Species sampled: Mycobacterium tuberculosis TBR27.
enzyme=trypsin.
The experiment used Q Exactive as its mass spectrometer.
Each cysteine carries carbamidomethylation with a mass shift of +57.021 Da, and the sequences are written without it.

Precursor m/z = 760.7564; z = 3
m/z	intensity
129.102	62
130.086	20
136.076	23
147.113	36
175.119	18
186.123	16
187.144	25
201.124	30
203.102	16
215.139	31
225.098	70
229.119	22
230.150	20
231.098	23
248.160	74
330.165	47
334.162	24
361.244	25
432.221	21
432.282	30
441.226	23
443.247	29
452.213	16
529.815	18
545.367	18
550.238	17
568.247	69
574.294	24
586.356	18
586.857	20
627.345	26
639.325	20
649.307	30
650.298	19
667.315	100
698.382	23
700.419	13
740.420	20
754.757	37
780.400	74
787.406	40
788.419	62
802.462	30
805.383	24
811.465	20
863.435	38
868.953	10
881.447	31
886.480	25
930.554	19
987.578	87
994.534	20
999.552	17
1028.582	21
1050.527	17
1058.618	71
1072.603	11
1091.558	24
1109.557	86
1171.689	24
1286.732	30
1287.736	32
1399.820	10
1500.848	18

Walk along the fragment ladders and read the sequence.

Converting the precursor at m/z 760.7564 (3+) to neutral mass gives 2279.247 Da.

Series: y; read from: C-terminus; start: water plus a proton (19.018):
y1 147.113: +128.095 = K
y2 248.160: +101.047 = T
y3 361.244: +113.084 = L/I
y4 432.282: +71.038 = A
y5 545.367: +113.085 = L/I
y7 802.462: +257.095 = perhaps C(+57.02) + P, or E + Q (order unknown)
y8 930.554: +128.092 = K
y9 987.578: +57.024 = G
y10 1058.618: +71.040 = A
y12 1286.732: +228.114 = perhaps D + L/I, or E + V (order unknown)
y13 1399.820: +113.088 = L/I
y14 1500.848: +101.028 = T
Taking the last y ion from MH+ leaves 779.41 = a stretch of undetermined residues

b-ion ladder, read starting at the N-terminus, from a single proton (1.007):
b2 225.098: +224.091 = perhaps H + S (order unknown)
b(n) 568.247: +343.149 = a stretch of undetermined residues
b(n) 667.315: +99.068 = V
b(n) 780.400: +113.085 = L/I
b(n) 881.447: +101.047 = T
b(n) 994.534: +113.087 = L/I
b(n) 1109.557: +115.023 = D

Between the cleavages of b 1109.557 and y 1058.618, by the precursor mass: 113.09 = L/I

The steps fix <gap 224.091><gap 343.149>VLTLDLAGK<gap 257.095>LALTK, where a mass stands for residues that they leave open. L stands for leucine or isoleucine, which have the same mass.

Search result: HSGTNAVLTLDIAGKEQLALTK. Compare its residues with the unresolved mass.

- HS: calculated 224.091, observed 224.091
- GTNA: calculated 343.149, observed 343.149
- EQ: calculated 257.101, observed 257.095
Whole peptide: calculated 2279.249 Da, measured 2279.247.

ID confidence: 99%
Ion assignments: y1 +K 147.113 | y2 +T 248.160 | y3 +L 361.244 | y4 +A 432.282 | y5 +L 545.367 | y7 +EQ 802.462 | y8 +K 930.554 | y9 +G 987.578 | y10 +A 1058.618 | y10^2 529.815 | y11^2 +I 586.356 | y12 +D 1286.732 | y13 +L 1399.820 | y13^2 700.419 | y14 +T 1500.848 | y20^2 1028.582 | b2 +HS 225.098 | b6 568.247 | b7 +V 667.315 | b7^2 334.162 | b8 +L 780.400 | b9 +T 881.447 | b9^2 441.226 | b10 +L 994.534 | b11 +D 1109.557 | y1-H2O 129.102 | y1-NH3 130.086 | y2-H2O 230.150 | b6-H2O 550.238 | b7-H2O 649.307 | b9-H2O 863.435 | b9-H2O^2 432.221 | b11-H2O 1091.558 | a7 639.325 | parent-H2O^3 754.757 | int. GK 186.123 | int. LT-CO 187.144 | int. LD-CO 201.124 | int. LT 215.139 | int. LD 229.119 | int. TLD 330.165 | int. LTLD 443.247 | y11^2 M+1 586.857 | y12 M+1 1287.736